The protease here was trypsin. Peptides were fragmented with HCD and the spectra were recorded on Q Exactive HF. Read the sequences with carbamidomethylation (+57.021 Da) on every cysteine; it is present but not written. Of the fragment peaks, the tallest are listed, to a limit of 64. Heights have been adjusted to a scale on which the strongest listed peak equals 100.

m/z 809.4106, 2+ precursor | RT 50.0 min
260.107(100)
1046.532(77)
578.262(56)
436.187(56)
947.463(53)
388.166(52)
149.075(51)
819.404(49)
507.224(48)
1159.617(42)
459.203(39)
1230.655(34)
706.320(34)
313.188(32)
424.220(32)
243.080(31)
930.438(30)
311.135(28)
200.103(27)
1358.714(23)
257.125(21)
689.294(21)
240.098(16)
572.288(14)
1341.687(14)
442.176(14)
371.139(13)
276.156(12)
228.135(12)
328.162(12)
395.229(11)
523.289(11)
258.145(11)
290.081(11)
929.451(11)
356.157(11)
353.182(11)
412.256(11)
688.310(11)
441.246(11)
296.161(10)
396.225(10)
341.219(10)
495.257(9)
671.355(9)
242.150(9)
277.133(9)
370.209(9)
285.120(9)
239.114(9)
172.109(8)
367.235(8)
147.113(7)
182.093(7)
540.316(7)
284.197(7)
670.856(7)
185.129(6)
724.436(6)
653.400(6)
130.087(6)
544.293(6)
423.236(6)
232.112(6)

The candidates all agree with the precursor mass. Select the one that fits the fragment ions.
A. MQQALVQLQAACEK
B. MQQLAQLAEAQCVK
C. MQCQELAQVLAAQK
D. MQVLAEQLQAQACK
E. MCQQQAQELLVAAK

A - MQQALVQLQAACEK. Ion matches (b and y): 17 for A, 7 for B, 3 for C, 3 for D and 1 for E.

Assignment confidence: 0.99
Peak identities: 130.087 = y1-NH3, 147.113 = y1, 172.109 = QA-CO internal, 185.129 = AL internal, 200.103 = QA internal, 228.135 = VQ internal, 232.112 = a2, 242.150 = QL internal, 243.080 = b2-NH3, 257.125 = QQ internal, 258.145 = y2-H2O, 260.107 = b2, 276.156 = y2, 284.197 = ALV internal, 290.081 = CE internal, 313.188 = QAL internal, 328.162 = QQA internal, 341.219 = LVQ internal, 370.209 = QLQ internal, 371.139 = b3-NH3, 388.166 = b3, 412.256 = QALV internal, 436.187 = y3, 441.246 = QQAL internal, 442.176 = b4-NH3, 459.203 = b4, 507.224 = y4, 544.293 = a5, 572.288 = b5, 578.262 = y5, 670.856 = y12-H2O^2+, 671.355 = b6, 688.310 = y6-H2O, 689.294 = y6-NH3, 706.320 = y6, 819.404 = y7, 929.451 = y8-H2O, 930.438 = y8-NH3, 947.463 = y8, 1046.532 = y9, 1159.617 = y10, 1230.655 = y11, 1341.687 = y12-NH3, 1358.714 = y12